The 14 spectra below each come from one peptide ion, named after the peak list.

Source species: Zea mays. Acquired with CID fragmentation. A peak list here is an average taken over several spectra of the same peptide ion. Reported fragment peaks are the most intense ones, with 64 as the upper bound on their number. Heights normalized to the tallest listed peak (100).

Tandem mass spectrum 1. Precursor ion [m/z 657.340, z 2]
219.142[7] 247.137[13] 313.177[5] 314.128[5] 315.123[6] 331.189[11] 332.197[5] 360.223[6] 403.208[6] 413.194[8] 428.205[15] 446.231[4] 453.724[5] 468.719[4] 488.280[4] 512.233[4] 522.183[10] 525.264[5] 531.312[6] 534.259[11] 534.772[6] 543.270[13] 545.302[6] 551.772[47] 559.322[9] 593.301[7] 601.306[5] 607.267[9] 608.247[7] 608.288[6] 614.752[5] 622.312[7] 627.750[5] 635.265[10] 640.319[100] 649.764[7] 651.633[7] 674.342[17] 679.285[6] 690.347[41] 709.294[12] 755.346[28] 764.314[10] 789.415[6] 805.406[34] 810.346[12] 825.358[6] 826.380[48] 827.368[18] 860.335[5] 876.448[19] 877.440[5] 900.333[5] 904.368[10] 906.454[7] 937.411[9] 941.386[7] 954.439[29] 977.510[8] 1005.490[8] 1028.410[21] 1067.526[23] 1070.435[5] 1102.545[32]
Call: FVLQADPPDPSK (confidence 0.99)
Stretches of unproven order: F1-V2, P8-D9, P10-K12
Fragment ions: a2 219.142, b2 247.137, y3-H2O 313.177, int. QAD 315.123, y3 331.189, y3 iso1 332.197, b3 360.223, y4-H2O 428.205, y9-H2O++ 468.719, b4 488.280, y5-H2O 525.264, y10++ 534.259, y5 543.270, b5 559.322, y6-H2O 622.312, y6 640.319, b6 674.342, y7 755.346, y8 826.380, y9-NH3 937.411, y9 954.439, y10 1067.526

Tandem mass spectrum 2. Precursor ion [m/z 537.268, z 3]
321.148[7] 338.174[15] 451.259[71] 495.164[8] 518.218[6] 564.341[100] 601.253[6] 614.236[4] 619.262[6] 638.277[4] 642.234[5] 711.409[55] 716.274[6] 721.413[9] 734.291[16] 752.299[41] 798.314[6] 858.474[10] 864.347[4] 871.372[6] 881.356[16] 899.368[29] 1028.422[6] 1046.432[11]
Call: EKYDTDFFILYR (confidence 0.90)
Stretches of unproven order: E1-D6, Y11-R12
Fragment ions: y2-NH3 321.148, y2 338.174, y3 451.259, int. YDTD 495.164, b4-H2O 518.218, y4 564.341, b5-H2O 619.262, y5 711.409, b6-H2O 734.291, b6 752.299, y6 858.474, a7 871.372, b7-H2O 881.356, b7 899.368, b8-H2O 1028.422, b8 1046.432

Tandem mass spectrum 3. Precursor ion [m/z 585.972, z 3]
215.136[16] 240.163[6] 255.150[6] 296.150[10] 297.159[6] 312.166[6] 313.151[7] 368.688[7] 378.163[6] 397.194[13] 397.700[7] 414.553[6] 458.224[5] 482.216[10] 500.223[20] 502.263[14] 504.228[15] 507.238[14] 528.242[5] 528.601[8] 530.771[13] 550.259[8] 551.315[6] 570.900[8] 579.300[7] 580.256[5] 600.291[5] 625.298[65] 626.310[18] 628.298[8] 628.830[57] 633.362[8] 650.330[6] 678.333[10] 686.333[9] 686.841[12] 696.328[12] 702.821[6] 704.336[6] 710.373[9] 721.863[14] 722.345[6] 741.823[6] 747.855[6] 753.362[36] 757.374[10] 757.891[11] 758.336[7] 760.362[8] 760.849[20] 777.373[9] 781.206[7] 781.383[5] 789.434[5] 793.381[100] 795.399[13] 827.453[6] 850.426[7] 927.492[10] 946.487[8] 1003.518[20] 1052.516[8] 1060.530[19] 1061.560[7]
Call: ELAADPVGPLPAPSEHR (confidence 0.99)
Stretches of unproven order: E1-L2, P6-V7, S14-E15, H16-R17
Fragment ions: a2 215.136, b3-H2O 296.150, y2 312.166, y5++ 313.151, y7++ 397.194, y7++ iso1 397.700, b5-H2O 482.216, b5 500.223, y9++ 502.263, y4 528.242, y10++ 530.771, y5 625.298, y5 iso1 626.310, y12++ 628.830, b7-H2O 678.333, y13++ 686.333, y13++ iso1 686.841, y6 696.328, y14++ 721.863, b8 753.362, y15++ 757.374, y7 793.381, b9 850.426, y9 1003.518, b11 1060.530

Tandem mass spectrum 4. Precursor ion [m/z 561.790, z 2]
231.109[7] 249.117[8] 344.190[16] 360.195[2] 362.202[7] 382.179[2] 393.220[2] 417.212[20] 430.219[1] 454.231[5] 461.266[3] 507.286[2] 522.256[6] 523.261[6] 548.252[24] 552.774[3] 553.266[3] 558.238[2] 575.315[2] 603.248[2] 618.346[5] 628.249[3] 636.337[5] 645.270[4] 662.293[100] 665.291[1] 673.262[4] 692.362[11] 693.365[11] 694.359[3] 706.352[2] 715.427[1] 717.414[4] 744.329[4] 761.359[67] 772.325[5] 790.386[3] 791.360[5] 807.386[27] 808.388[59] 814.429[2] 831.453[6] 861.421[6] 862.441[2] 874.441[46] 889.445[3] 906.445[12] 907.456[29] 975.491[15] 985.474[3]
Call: FTLVNMGANR (confidence 0.99)
Stretches of unproven order: A8-R10
Fragment ions: b2-H2O 231.109, b2 249.117, b3-H2O 344.190, y3 360.195, b3 362.202, y4 417.212, b4 461.266, y5 548.252, parent-H2O++ 552.774, parent-NH3++ 553.266, b5 575.315, y6-NH3 645.270, y6 662.293, b6 706.352, y7-NH3 744.329, y7 761.359, y8 874.441, y9 975.491

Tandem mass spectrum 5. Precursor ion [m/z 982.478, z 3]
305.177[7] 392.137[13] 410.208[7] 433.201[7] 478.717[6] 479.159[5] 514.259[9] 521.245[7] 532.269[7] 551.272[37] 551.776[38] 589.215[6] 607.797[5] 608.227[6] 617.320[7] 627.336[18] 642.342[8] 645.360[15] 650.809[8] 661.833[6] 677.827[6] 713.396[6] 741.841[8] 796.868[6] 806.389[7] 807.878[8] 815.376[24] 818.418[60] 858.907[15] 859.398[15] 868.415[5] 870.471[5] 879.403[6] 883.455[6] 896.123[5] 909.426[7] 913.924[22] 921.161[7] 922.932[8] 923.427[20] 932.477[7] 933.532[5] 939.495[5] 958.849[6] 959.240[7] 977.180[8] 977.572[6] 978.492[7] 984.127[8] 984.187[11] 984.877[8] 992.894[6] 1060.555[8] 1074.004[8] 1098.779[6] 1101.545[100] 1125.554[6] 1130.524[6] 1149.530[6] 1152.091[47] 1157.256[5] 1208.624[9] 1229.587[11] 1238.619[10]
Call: GIFDAILHEEIDFESQPWPSISESAK (confidence 0.90)
Protein match: Calcium-dependent protein kinase 2 (CPK2, P49101); Residues: 272-297; Stretches of unproven order: G1-D4, A5-I6, L7-E10, F13-E14, P17-W18, P19-I21, S22-E23, S24-K26
Fragment ions: y3 305.177, int. DFE 392.137, b4 433.201, y5 521.245, y10++ 551.272, y10++ iso1 551.776, b6 617.320, b13-H2O++ 741.841, y14++ 796.868, b14-H2O++ 806.389, b14++ 815.376, y8 818.418, b15++ 858.907, b15++ iso1 859.398, b16-H2O++ 913.924, b16++ 922.932, b9-H2O 978.492, y10 1101.545, b10 1125.554, y11 1229.587, b11 1238.619

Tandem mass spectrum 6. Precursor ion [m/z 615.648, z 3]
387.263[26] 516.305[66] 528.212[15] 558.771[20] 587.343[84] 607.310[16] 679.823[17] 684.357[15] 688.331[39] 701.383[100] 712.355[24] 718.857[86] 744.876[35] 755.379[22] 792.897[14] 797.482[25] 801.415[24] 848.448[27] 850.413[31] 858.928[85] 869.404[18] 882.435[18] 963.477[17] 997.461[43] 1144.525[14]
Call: GADLIHFQDFNAEVLR (confidence 0.99)
Stretches of unproven order: G1-A2, F7-Q8, V14-R16
Fragment ions: y3 387.263, y4 516.305, int. HFQD 528.212, y5 587.343, b6 607.310, y11-NH3++ 679.823, y6-NH3 684.357, y11++ 688.331, y6 701.383, y12++ 744.876, y13-NH3++ 792.897, y13++ 801.415, y7 848.448, y14-NH3++ 850.413, y14++ 858.928, b8 882.435, y8 963.477, b9 997.461, b10 1144.525

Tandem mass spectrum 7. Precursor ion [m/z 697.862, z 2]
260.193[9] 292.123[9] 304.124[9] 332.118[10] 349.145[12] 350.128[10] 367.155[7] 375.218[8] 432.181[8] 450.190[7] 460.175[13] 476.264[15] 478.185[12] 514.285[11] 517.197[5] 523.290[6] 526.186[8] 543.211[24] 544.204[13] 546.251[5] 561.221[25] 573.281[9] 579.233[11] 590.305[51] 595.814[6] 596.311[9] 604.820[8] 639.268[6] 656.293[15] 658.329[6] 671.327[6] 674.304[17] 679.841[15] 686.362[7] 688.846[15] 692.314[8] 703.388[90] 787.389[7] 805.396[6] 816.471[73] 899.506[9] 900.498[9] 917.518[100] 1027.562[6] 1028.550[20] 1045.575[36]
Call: EGYQTLLNTDLK (confidence 0.99)
Stretches of unproven order: E1-G2, L11-K12
Fragment ions: y2 260.193, int. YQ 292.123, b3-H2O 332.118, int. GYQ 349.145, b3 350.128, y3 375.218, a4 450.190, b4-H2O 460.175, y4 476.264, b4 478.185, y9-H2O++ 514.285, y9++ 523.290, b5-H2O 561.221, y5-NH3 573.281, b5 579.233, y5 590.305, y10-H2O++ 595.814, y10-NH3++ 596.311, y10++ 604.820, b6-H2O 674.304, y6-NH3 686.362, parent-H2O++ 688.846, b6 692.314, y6 703.388, b7-H2O 787.389, b7 805.396, y7 816.471, y8-H2O 899.506, y8-NH3 900.498, y8 917.518, y9-H2O 1027.562, y9-NH3 1028.550, y9 1045.575

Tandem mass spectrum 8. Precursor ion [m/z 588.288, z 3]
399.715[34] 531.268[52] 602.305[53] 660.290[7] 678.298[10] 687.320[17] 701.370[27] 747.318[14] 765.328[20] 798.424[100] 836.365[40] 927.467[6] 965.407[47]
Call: DYKPSSSAEPVAPAESK (confidence 0.90)
Stretches of unproven order: D1-S6, P13-K17
Fragment ions: y8++ 399.715, y5 531.268, y6 602.305, b6-H2O 660.290, b6 678.298, y7 701.370, b7-H2O 747.318, b7 765.328, y8 798.424, b8 836.365, y9 927.467, b9 965.407

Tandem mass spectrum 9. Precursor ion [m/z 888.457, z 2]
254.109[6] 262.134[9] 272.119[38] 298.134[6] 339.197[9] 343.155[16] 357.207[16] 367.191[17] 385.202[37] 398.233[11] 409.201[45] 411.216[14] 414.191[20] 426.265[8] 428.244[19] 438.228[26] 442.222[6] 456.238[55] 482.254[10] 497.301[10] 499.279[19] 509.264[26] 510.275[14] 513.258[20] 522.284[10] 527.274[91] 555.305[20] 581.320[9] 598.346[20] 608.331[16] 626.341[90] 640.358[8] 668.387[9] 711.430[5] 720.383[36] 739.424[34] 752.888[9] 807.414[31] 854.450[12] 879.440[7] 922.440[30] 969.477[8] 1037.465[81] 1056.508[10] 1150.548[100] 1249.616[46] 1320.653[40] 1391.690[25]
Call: EAALAAVLDDSPTIFDK (confidence 0.99)
Stretches of unproven order: E1-A3, P12-T13, D16-K17
Fragment ions: b3-H2O 254.109, y2 262.134, b3 272.119, a4 357.207, b4-H2O 367.191, b4 385.202, y3 409.201, a5 428.244, b5-H2O 438.228, b5 456.238, a6 499.279, b6-H2O 509.264, b6-H2O iso1 510.275, y4 522.284, b6 527.274, a7 598.346, b7-H2O 608.331, b7 626.341, a8 711.430, y6 720.383, b8 739.424, y14++ 752.888, y7 807.414, b9 854.450, parent-H2O++ 879.440, y8 922.440, b10 969.477, y9 1037.465, b11 1056.508, y10 1150.548, y11 1249.616, y12 1320.653, y13 1391.690

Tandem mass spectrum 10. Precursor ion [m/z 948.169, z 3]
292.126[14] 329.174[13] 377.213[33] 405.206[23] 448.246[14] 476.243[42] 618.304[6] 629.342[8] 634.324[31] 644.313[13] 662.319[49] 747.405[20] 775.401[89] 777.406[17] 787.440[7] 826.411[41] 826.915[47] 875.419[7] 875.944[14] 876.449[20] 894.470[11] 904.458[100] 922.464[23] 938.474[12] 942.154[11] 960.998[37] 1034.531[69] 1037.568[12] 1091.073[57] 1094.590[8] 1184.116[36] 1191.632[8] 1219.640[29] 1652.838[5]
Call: FSGLAWLFLGVPTSDSLLYKEELEK (confidence 0.90)
Stretches of unproven order: F1-G3, P12-L18, Y19-K25
Fragment ions: b3 292.126, int. SGLA 329.174, a4 377.213, b4 405.206, a5 448.246, b5 476.243, a6 634.324, b6-H2O 644.313, b6 662.319, a7 747.405, b7 775.401, y14++ 826.411, y14++ iso1 826.915, y15++ 875.944, y15++ iso1 876.449, a8 894.470, y16++ 904.458, b8 922.464, y7 938.474, parent-H2O+++ 942.154, y17++ 960.998, y18++ 1034.531, y19++ 1091.073, y20++ 1184.116, b11 1191.632, y21++ 1219.640

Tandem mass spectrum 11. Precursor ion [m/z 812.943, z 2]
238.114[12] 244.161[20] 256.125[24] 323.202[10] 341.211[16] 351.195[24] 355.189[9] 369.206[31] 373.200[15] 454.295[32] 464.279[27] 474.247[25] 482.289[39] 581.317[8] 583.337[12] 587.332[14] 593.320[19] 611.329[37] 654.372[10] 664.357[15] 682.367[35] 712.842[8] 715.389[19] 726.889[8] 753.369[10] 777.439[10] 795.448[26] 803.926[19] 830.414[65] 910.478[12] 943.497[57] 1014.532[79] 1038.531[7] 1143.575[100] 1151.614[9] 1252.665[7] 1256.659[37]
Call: GPTLLEALDQITEPK (confidence 0.99)
Stretches of unproven order: G1-T3, P14-K15
Fragment ions: b3-H2O 238.114, y2 244.161, b3 256.125, a4 341.211, b4-H2O 351.195, y3-H2O 355.189, b4 369.206, y3 373.200, a5 454.295, b5-H2O 464.279, y4 474.247, b5 482.289, a6 583.337, y5 587.332, b6-H2O 593.320, b6 611.329, a7 654.372, b7-H2O 664.357, b7 682.367, y6 715.389, y13-H2O++ 726.889, b8-H2O 777.439, b8 795.448, parent-H2O++ 803.926, y7 830.414, b9 910.478, y8 943.497, y9 1014.532, b10 1038.531, y10 1143.575, b11 1151.614, b12 1252.665, y11 1256.659

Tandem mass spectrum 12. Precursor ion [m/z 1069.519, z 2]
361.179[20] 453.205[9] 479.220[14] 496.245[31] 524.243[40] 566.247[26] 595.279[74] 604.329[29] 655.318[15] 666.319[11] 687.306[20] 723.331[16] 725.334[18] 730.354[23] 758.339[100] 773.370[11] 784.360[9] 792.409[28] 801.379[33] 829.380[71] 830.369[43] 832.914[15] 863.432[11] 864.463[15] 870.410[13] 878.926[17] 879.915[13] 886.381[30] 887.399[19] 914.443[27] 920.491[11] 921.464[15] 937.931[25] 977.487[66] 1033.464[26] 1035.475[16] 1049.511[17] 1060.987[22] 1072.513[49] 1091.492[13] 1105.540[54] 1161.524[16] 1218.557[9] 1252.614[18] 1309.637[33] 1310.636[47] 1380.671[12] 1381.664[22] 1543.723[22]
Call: FYAAAAYAGFGAGGATSSAAISR (confidence 0.99)
Stretches of unproven order: F1-Y2, G11-A12, T16-S17, S18-R23
Fragment ions: b4 453.205, a5 496.245, b5 524.243, b6 595.279, y6 604.329, y15++ 655.318, a7 730.354, b7 758.339, y8 792.409, a8 801.379, b8 829.380, b8 iso1 830.369, y9 863.432, y20-NH3++ 870.410, y20++ 878.926, b9 886.381, y21++ 914.443, y11 977.487, b10 1033.464, parent-NH3++ 1060.987, y13 1105.540, b12 1161.524, b13 1218.557, y14 1252.614, y15 1309.637, y15 iso1 1310.636, y16 1380.671, y17 1543.723

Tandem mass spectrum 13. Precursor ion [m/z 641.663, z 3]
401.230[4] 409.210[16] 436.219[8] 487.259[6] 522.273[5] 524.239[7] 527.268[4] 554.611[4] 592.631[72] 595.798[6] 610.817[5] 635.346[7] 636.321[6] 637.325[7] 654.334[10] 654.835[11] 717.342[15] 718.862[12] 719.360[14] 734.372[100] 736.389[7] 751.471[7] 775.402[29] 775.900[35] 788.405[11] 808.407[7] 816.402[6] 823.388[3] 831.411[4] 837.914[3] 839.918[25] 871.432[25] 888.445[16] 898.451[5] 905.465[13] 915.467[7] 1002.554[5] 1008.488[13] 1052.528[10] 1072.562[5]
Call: FPELESLVHHPIDYAR (confidence 0.99)
Stretches of unproven order: Y14-R16
Fragment ions: y3 409.210, y7++ 436.219, y4 524.239, y15+++ 592.631, y10++ 610.817, y5 637.325, y11++ 654.334, y11++ iso1 654.835, y6-NH3 717.342, y12++ 718.862, y12++ iso1 719.360, y6 734.372, y13++ 775.402, y13++ iso1 775.900, a7 788.405, b7 816.402, y14-NH3++ 831.411, y14++ 839.918, y7 871.432, y15++ 888.445, b8 915.467, y8 1008.488, b9 1052.528

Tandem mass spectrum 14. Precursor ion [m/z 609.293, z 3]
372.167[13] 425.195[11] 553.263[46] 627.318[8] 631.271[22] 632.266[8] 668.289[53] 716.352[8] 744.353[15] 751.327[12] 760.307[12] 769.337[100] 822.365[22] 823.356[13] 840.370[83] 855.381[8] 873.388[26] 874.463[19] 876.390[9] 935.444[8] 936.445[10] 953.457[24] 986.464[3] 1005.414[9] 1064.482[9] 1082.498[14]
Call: GMLEEALEIATDTNYR (confidence 0.90)
Stretches of unproven order: G1-A6, T13-R16
Fragment ions: int. LEE 372.167, y4 553.263, b6 631.271, b6 iso1 632.266, y5 668.289, a7 716.352, b7 744.353, y6-H2O 751.327, y6 769.337, y7-H2O 822.365, y7-NH3 823.356, y7 840.370, b8-H2O 855.381, b8 873.388, y15-NH3++ 876.390, y8-H2O 935.444, y8 953.457, b9 986.464, y9-H2O 1064.482, y9 1082.498